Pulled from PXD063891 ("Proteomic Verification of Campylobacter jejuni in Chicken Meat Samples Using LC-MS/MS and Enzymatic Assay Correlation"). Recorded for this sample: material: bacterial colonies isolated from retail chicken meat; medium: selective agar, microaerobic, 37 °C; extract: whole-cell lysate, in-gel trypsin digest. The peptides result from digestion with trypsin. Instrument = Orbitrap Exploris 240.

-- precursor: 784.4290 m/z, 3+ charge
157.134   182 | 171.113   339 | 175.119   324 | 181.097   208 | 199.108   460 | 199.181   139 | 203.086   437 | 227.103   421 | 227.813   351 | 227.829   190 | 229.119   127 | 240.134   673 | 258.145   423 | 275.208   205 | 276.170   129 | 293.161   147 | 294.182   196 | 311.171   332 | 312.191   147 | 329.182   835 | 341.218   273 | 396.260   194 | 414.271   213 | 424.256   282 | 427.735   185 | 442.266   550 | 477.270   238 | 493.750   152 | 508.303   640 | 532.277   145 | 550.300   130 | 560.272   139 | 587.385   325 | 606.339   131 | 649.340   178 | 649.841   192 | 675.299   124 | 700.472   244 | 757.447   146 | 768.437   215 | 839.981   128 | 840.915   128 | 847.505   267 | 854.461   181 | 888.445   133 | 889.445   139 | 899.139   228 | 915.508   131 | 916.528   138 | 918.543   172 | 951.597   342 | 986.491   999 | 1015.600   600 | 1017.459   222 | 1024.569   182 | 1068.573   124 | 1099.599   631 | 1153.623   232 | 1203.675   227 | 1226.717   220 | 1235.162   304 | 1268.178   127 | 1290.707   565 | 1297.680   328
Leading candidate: EAKPDVTIVAVEPSASPLLTEGK (confidence 85%) or EKAPDVTIVAVEPSASPLLTEGK (confidence 5%)
The peaks leave doubt about the order of one residue pair.
Modified residues: none; Chemical formula: C104H175N25O36; Intensity explained: 17%; Cleavages seen: 7 of 22; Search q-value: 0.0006
Explained peaks for the first candidate: 757.45 (y7); 915.51 (y9); 1099.60 (y11); 550.30 (y11^2); 329.18 (b3); 854.46 (b8); 427.74 (b8^2); 477.27 (b9^2); 1024.57 (b10); 311.17 (b3-H2O)